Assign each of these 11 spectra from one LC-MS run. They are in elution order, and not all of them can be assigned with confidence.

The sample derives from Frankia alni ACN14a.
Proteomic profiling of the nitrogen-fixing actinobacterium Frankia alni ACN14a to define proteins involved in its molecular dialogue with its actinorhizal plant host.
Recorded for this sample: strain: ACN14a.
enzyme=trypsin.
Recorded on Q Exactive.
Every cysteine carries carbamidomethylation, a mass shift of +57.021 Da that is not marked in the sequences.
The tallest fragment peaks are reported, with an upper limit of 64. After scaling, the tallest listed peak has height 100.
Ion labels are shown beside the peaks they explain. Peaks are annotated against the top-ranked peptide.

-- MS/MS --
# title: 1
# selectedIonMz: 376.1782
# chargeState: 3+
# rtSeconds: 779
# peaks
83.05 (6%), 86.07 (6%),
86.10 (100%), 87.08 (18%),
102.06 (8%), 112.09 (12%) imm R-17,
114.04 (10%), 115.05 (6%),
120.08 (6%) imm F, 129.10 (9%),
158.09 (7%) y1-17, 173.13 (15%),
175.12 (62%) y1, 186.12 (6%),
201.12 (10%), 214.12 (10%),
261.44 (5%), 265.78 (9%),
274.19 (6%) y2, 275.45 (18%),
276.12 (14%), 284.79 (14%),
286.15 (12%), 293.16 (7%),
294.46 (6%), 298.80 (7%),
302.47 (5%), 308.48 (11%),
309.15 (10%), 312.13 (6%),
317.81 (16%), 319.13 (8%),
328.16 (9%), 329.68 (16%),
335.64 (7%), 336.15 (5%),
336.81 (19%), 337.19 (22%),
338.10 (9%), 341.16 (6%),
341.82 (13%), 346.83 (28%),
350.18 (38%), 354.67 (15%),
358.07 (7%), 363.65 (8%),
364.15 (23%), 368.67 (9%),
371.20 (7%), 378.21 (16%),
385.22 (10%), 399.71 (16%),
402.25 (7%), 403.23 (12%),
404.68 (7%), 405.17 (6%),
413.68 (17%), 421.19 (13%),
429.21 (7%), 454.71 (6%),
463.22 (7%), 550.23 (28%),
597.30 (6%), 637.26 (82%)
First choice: TRCFGCAVR - 0.25; anything else - 0.75

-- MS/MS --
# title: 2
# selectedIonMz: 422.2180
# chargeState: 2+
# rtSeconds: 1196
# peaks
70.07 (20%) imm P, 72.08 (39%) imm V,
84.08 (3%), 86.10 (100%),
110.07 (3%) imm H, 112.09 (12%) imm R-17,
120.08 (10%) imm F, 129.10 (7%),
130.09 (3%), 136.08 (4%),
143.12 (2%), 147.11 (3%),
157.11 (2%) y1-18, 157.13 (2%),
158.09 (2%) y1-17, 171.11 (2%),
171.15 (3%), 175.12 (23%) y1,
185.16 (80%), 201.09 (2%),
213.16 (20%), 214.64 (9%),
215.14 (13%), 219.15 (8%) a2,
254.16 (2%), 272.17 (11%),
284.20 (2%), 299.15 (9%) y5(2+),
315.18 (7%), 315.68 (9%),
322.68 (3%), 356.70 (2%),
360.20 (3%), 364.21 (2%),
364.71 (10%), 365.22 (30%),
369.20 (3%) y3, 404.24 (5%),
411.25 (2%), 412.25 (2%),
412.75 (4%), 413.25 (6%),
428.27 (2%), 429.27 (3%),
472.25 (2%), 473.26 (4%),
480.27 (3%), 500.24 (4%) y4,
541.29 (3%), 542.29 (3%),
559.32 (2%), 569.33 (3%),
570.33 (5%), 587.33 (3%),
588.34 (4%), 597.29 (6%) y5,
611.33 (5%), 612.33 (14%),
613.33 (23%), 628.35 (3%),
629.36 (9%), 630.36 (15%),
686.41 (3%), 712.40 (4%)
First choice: VFPMGHR - 0.65; anything else - 0.35

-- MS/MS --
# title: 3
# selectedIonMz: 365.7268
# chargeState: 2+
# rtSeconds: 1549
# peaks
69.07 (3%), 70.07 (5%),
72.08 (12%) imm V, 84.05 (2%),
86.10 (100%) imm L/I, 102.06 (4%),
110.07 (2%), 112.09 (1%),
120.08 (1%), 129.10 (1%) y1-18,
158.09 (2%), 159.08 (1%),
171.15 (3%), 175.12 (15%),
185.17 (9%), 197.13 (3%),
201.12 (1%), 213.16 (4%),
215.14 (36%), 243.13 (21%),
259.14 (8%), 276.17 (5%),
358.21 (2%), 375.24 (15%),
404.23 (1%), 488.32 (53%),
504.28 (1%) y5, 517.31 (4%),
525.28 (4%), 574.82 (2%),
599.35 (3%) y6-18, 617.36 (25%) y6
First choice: LLGNSVK - 0.40; anything else - 0.60

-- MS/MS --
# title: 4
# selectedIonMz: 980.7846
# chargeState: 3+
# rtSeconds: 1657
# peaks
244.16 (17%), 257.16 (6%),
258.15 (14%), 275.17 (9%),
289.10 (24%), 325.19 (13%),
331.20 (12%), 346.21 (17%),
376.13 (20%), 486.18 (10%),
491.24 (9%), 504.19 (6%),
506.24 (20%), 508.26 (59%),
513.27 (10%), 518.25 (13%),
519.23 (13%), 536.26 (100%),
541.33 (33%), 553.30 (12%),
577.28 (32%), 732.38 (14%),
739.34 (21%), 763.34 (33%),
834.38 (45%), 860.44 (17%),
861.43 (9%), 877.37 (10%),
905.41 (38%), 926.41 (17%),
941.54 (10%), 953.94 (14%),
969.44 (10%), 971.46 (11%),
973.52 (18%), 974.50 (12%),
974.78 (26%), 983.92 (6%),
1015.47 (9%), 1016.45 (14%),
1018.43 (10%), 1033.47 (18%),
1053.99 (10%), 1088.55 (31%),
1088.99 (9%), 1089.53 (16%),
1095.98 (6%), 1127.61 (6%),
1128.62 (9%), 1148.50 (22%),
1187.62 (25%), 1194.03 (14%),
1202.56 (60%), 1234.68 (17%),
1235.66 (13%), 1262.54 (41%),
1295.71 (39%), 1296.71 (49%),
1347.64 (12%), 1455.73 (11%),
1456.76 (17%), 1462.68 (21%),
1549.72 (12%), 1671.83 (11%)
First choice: none found

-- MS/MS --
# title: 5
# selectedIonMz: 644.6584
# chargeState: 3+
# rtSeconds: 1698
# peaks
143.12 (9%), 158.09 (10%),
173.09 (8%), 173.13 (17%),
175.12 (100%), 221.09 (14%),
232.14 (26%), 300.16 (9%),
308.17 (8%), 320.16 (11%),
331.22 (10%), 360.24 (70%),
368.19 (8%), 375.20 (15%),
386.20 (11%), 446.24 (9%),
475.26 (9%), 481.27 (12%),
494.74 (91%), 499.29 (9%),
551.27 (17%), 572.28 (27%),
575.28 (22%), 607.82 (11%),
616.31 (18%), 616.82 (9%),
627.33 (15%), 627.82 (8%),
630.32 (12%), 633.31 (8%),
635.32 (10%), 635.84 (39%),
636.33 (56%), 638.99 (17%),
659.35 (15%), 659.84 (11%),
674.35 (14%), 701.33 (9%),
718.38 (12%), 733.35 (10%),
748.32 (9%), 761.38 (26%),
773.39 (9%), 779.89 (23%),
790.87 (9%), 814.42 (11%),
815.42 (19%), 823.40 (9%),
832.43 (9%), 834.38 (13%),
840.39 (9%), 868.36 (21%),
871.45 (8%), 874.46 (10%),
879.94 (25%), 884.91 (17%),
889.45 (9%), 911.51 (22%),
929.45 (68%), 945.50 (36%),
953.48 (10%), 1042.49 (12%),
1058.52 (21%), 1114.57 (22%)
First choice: none found

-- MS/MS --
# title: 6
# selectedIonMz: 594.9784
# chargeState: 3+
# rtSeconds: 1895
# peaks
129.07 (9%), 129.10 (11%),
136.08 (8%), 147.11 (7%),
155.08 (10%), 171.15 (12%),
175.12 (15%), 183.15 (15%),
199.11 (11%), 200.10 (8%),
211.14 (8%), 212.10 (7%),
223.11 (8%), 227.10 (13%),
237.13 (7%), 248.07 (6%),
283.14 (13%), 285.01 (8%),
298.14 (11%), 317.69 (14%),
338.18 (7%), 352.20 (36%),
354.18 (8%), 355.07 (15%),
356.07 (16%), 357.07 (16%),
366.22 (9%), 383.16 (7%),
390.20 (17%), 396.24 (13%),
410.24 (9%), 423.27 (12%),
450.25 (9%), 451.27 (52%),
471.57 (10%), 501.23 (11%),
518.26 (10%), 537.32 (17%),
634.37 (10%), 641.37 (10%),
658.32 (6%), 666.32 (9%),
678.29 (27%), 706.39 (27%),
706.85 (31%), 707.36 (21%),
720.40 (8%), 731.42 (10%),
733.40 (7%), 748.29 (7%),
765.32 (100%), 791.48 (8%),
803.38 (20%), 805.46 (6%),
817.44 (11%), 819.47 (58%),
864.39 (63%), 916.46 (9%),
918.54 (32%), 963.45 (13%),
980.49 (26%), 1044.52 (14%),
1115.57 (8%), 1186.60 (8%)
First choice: unassigned

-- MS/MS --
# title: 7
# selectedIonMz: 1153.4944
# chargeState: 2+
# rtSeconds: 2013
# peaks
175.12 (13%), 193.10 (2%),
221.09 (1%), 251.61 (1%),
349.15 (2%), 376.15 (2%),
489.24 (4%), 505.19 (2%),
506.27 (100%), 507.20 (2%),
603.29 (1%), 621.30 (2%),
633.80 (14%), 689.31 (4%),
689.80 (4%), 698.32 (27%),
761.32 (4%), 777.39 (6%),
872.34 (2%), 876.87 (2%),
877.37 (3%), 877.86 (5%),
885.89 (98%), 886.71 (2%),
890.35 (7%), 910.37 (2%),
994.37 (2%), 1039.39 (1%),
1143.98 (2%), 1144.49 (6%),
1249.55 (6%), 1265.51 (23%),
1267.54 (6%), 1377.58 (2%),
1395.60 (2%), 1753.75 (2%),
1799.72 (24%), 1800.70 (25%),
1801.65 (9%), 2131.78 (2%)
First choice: none found

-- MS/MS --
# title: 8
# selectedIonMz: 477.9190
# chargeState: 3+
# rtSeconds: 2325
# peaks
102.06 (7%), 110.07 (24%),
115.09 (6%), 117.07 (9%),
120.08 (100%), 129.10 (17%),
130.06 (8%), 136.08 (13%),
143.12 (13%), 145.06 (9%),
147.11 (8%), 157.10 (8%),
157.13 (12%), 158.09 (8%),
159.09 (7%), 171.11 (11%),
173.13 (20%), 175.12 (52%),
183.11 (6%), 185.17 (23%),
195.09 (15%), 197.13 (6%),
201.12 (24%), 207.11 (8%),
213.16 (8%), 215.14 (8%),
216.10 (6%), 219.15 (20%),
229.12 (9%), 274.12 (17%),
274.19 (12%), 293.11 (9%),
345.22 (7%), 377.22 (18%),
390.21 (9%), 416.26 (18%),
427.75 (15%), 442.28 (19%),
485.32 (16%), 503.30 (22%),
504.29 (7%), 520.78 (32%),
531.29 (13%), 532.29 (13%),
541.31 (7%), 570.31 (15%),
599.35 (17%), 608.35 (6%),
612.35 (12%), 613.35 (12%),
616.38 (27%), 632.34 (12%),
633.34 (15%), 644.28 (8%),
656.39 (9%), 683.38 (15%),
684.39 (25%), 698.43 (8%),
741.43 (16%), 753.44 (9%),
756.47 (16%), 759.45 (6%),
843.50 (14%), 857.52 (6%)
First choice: unassigned
Seems to contain ions of: AREIAAALTDAGLR (3+, m/z 476.60): y1 = 175.12 | y3 = 345.22 | y4 = 416.26 | y5 = 531.29 | b5 = 541.31 | b6 = 612.35 | y6 = 632.34 | b7 = 683.38

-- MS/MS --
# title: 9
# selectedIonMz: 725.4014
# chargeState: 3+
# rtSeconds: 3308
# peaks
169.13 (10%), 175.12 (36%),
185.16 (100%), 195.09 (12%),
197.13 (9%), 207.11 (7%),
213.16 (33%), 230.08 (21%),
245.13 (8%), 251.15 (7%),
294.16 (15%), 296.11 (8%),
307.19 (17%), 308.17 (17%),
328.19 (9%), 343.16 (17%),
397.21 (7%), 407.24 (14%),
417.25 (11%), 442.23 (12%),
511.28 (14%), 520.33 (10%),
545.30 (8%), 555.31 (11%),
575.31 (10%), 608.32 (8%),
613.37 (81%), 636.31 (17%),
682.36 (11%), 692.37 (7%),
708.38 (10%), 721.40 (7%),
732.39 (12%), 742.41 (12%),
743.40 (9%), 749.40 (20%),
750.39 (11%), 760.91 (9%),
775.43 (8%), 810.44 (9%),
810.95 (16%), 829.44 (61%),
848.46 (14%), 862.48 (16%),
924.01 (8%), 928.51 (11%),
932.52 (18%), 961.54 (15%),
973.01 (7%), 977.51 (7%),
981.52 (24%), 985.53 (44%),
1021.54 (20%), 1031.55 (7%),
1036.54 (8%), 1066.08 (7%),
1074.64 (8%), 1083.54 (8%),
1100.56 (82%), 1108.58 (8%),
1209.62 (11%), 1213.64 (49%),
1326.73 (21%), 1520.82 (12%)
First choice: no peptide assigned

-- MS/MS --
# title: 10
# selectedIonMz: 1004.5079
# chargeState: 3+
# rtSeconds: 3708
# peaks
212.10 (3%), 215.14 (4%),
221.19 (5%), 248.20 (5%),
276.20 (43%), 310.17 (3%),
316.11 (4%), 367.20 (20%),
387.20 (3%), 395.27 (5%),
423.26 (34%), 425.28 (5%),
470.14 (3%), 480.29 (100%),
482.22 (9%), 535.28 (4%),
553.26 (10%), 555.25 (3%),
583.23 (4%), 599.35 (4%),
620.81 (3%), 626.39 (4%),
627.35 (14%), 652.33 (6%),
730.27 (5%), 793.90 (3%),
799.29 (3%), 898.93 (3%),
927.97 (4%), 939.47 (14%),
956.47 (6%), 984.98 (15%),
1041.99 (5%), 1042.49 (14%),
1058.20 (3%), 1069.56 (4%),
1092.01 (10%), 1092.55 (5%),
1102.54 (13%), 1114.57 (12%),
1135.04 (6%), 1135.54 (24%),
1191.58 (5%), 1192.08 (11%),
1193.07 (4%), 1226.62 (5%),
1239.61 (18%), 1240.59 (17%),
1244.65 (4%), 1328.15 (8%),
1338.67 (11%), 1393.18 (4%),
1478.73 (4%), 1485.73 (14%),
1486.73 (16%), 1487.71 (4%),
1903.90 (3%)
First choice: no peptide assigned

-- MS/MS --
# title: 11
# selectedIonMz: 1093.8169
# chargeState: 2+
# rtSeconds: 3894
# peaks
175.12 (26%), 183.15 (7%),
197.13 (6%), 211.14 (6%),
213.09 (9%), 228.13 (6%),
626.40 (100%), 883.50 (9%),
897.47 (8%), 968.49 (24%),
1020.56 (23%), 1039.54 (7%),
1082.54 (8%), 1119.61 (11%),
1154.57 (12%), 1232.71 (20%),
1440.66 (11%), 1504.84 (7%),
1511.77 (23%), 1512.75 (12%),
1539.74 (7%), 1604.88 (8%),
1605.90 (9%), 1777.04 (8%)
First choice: no reliable match